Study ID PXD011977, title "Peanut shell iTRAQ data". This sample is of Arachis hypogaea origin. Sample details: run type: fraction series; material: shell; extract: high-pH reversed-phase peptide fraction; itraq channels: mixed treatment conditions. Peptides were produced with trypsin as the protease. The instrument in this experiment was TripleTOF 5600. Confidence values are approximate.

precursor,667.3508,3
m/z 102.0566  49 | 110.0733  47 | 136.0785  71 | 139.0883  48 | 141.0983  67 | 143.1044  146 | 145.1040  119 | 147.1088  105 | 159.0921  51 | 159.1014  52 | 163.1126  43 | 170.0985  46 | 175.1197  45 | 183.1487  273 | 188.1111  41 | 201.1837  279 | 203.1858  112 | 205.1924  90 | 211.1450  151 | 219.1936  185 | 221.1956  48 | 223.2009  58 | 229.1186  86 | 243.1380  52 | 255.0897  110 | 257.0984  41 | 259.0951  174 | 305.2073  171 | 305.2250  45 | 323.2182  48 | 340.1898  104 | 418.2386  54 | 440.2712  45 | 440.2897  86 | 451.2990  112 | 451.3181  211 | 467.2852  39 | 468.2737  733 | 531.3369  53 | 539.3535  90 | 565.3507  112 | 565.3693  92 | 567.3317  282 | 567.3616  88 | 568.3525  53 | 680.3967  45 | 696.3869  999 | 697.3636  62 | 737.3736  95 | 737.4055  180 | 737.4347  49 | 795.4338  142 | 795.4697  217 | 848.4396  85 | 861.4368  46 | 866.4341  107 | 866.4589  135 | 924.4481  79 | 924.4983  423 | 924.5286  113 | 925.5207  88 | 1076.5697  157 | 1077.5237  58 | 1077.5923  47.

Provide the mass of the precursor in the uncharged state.
The calculation (m/z − 1.00728) × 3 returns 1999.031 Da.

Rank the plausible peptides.
[+304.2054]-YVEVEPLEGDNK[+304.2054]
Match confidence: very high, 99%

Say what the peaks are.
696.3869 is b3, 468.2737 is b1, 924.4983 is b5, 183.1487 is int(PL-CO), 795.4697 is b4, 451.3181 is y1, 737.4055 is y4, 1076.5697 is y7, 211.1450 is int(PL), 866.4589 is y5, 565.3693 is y2, 539.3535 is a2, 229.1186 is int(VE), 440.2897 is a1, 848.4396 is y5-H2O, 136.0785 is immonium Y, 102.0566 is immonium E, 680.3967 is y3

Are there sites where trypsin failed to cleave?
No.

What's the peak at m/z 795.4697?
The ion observed at m/z 795.4697 is b4. It represents the first 4 residues (YVEV), charge 1+.

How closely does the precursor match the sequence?
Referenced to the computed m/z of 667.3647, the error is -20.9 ppm.